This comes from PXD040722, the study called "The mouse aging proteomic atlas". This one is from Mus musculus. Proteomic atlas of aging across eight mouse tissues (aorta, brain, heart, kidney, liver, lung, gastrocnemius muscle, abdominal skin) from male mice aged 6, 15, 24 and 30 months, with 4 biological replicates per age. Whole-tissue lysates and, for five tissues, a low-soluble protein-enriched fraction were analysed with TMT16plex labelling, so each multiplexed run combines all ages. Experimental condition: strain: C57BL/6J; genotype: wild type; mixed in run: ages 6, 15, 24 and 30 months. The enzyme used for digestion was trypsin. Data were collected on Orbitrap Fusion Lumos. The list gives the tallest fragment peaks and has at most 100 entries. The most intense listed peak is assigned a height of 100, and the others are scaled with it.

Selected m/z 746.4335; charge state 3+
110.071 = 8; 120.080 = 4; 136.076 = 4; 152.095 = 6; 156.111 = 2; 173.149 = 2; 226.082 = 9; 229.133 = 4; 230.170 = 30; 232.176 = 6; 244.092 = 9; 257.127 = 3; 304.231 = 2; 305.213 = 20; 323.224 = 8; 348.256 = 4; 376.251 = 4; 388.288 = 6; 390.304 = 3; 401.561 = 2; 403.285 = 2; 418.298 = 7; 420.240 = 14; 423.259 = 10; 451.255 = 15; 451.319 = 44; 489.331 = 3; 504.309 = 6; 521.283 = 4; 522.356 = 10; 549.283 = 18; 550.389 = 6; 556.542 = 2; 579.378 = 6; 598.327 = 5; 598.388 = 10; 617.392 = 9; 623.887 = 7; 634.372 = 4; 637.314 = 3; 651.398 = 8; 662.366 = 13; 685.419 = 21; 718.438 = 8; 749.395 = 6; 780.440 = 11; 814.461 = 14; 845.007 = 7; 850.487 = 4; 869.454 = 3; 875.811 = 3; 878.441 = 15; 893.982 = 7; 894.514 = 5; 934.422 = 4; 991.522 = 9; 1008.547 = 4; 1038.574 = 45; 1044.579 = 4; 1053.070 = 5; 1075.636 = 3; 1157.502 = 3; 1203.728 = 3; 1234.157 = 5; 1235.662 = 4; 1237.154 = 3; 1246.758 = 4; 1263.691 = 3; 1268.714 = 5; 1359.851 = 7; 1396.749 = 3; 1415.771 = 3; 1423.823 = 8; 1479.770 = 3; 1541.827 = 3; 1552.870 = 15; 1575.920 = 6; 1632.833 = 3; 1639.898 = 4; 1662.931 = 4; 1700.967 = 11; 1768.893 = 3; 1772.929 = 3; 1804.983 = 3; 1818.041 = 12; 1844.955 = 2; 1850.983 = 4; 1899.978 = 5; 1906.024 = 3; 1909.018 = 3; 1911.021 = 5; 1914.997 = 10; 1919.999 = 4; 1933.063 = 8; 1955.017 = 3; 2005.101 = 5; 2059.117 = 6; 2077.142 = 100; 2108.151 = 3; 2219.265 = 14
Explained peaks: 120.080 (immonium F); 305.213 (intact tag); 420.240 (b1); 451.319 (y1); 521.283 (a2); 549.283 (b2); 598.388 (y2); 623.887 (y5 2+); 634.372 (a3); 662.366 (b3); 685.419 (y3); 749.395 (b4); 814.461 (y4); 845.007 (y9 2+); 878.441 (b5); 893.982 (b10 2+); 991.522 (b6); 1246.758 (y5); 1359.851 (y6); 1423.823 (b7); 1552.870 (b8); 1575.920 (y8); 1639.898 (b9); 1818.041 (y10)
First choice: [TMTpro]-DEISELK[TMTpro]ESFK[TMTpro] (prob. 0.99)
Modifications: a TMTpro tag on the N-terminus, a TMTpro tag on K7 and a TMTpro tag on K11
Calculated monoisotopic mass: 2236.2772 Da
Protein match: Coiled-coil domain-containing protein 141 (Ccdc141, E9Q8Q6)
Location: 904-914
Species: Mus musculus
Precursor neutral mass: 2236.279 Da